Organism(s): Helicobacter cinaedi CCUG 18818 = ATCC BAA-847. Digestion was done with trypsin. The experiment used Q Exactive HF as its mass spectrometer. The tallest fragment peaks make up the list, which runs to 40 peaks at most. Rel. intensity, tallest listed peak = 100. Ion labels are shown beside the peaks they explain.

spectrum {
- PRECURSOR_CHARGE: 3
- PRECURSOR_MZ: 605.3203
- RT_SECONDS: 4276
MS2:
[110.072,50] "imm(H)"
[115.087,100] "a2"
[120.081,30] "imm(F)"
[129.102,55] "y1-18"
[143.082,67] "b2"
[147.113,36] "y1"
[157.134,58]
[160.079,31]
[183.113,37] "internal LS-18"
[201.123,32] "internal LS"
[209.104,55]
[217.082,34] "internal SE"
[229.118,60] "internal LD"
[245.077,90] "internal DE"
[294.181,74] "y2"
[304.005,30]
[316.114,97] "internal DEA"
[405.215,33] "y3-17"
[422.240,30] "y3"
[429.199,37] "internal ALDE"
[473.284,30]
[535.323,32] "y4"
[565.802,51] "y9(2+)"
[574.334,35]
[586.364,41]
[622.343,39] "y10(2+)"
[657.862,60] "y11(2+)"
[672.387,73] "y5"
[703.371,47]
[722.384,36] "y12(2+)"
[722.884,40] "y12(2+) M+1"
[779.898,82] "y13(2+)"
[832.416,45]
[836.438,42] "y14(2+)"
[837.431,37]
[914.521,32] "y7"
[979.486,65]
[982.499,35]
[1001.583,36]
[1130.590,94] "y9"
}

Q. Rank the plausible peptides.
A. AALDEALSENKHLQFK - high
Probably co-isolated: MTFEESLQAR [z=2] - y5 = 574.334; y6 = 703.371; y7 = 832.416; y8 = 979.486